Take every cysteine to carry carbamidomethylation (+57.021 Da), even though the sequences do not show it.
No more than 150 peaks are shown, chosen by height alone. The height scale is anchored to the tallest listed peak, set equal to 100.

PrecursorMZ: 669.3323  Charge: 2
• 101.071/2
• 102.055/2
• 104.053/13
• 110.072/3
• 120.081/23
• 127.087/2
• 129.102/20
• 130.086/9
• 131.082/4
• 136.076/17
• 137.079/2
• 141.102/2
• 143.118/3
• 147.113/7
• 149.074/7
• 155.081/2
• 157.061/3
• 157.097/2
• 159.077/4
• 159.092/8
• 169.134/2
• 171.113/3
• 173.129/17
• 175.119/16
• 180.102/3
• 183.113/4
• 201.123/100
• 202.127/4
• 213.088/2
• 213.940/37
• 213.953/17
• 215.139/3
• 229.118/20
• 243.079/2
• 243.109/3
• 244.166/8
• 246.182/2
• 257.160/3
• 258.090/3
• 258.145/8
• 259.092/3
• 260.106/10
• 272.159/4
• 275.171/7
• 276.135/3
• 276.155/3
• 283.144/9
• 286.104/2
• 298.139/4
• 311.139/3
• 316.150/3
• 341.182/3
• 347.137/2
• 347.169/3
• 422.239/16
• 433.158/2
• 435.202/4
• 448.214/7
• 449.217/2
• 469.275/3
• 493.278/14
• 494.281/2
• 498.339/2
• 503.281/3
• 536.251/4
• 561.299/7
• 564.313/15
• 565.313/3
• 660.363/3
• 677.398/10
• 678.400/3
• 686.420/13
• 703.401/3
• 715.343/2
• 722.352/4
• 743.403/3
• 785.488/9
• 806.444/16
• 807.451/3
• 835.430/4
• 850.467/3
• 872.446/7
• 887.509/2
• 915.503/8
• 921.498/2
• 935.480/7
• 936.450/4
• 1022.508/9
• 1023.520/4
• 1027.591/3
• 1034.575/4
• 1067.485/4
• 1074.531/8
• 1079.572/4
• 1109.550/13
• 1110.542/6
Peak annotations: 147.113 [y1], 275.171 [y2], 422.239 [y3], 493.278 [y4], 564.313 [y5], 677.398 [y6], 806.444 [y7], 935.480 [y8], 1022.508 [y9], 1109.550 [y10], 229.118 [b2], 316.150 [b3], 129.102 [y1-H2O], 130.086 [y1-NH3], 257.160 [y2-H2O], 258.145 [y2-NH3], 298.139 [b3-H2O], 201.123 [a2], 259.092 [int. EE], 276.135 [int. FQ], 347.169 [int. AFQ], 433.158 [int. SSEE], 101.071 [Q immonium], 102.055 [E immonium], 120.081 [F immonium], 202.127 [a2+i], 494.281 [y4+i], 565.313 [y5+i], 678.400 [y6+i], 807.451 [y7+i], 1023.520 [y9+i]
Possible identities:
#1 DLSSEELAAFQK 0.99
Chemical formula: C58H92N14O22; Calculated mass: 1336.6511 Da; Share of listed intensity explained: 48%; Bonds covered: 10 of 11; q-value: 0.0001; Protein: Large ribosomal subunit protein uL11m (MRPL11, Q9Y3B7); Order taken from the database: D1-L2
Apparently also in the isolation window: FYNQVSTPLLR/2 at m/z 669.36, with 175.119 [y1], 311.139 [b2], 498.339 [y4], 686.420 [y6], 785.488 [y7], 1027.591 [y9]

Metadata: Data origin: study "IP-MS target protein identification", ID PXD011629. Sample details: material: SDS-PAGE gel band of immunoprecipitate; treatment: immunoprecipitation with monoclonal antibody; extract: antibody pull-down, in-gel digest. Proteins were proteolysed with trypsin. Dissociation method: HCD.